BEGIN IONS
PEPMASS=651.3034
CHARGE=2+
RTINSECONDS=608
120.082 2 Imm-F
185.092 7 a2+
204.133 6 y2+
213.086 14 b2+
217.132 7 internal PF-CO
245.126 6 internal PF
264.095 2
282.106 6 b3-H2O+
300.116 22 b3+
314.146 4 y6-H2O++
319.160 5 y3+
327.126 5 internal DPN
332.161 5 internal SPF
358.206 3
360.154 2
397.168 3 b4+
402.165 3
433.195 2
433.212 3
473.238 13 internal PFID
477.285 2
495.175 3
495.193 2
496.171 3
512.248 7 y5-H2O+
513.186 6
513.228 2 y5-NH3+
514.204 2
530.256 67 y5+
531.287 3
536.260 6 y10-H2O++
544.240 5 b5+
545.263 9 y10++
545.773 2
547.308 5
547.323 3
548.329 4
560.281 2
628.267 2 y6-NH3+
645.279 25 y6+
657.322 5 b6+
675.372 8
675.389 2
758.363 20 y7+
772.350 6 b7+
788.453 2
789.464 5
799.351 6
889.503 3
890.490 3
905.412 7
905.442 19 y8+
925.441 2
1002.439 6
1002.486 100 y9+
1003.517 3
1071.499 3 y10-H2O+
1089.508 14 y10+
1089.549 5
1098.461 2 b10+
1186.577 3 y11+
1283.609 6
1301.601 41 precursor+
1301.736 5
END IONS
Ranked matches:
* DPSPFIDPNDGK (confident, 99%)
Mods: none | Chemical formula: C57H84N14O21 | Monoisotopic mass: 1300.5935 Da | Precursor error: -1.0 ppm | Cleavages seen: 9 of 11 | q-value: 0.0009 | Observed mass: 1300.592 Da | Order not fixed by the main ion series: P8-N9, G11-K12

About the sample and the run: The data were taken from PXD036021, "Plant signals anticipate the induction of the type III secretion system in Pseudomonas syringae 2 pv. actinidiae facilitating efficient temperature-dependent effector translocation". Organism: Pseudomonas syringae. The protein sample was treated with trypsin for digestion. The mass spectrometer used for acquisition was TripleTOF 5600.